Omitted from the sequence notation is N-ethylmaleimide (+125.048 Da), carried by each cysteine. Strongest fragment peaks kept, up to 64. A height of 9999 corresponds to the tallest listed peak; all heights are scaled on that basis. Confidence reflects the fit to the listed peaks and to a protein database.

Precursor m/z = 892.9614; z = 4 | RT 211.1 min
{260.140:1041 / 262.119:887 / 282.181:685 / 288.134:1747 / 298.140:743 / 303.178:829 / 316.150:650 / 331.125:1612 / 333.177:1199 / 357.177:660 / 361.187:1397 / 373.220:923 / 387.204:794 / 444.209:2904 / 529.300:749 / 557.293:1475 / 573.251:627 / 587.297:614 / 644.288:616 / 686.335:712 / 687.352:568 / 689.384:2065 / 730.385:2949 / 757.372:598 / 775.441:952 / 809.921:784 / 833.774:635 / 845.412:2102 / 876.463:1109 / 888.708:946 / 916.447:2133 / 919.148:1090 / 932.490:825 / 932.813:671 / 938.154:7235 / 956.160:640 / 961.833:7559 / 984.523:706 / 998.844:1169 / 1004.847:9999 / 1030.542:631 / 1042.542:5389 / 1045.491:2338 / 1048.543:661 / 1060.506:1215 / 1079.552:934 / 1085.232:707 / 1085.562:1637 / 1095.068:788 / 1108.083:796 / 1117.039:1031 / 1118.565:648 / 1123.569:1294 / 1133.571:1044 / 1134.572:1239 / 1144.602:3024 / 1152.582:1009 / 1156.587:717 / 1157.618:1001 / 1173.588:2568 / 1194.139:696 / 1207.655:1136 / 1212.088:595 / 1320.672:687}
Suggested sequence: LSDQLEAGQQTIAVLRDEVESLKEAN[+0.9840]GQLEQR
Assignment confidence: almost certain
Alternative assignments: none found
PTMs: deamidation on N26 | Elemental formula: C149H250N44O57 | Theoretical neutral mass: 3567.8016 Da | Precursor error: +4.2 ppm | Explained intensity: 67% | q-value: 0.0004 | Protein: Golgi microtubule-associated protein, isoform D (Gmap, A0A4D6K5M0) | Position in protein: 1174-1205 | Taxon: Drosophila melanogaster
What each peak is: y27³⁺ (1004.85), y26³⁺ (961.83), y25³⁺ (938.15), y28³⁺ (1042.54), y6 (730.39), b4 (444.21), y10 (1173.59), y9 (1045.49), y8 (916.45), y7 (845.41), y29³⁺ 13C (1085.56), int. SDQ (331.13), b5 (557.29), y30³⁺ (1123.57), y20-NH3²⁺ (1134.57), y23³⁺ (876.46), y24³⁺ (919.15), b21-NH3²⁺ (1133.57), y31³⁺ (1152.58), parent-NH3⁴⁺ (888.71), y2 (303.18), a5 (529.30), b3-H2O (298.14), b6 (686.34), y29³⁺ (1085.23), int. DQL (357.18), b3 (316.15), y22³⁺ (833.77), y10²⁺ (587.30), b7 (757.37), y12²⁺ (687.35)

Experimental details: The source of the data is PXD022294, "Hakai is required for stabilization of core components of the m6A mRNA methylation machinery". Species sampled: Drosophila melanogaster. Conditions of this sample: strain: S2R+; material: cells; genotype: control knockdown (lacZ dsRNA). Digestion enzyme: trypsin. The fragmentation method was HCD, and the measurements were made on Q Exactive Plus.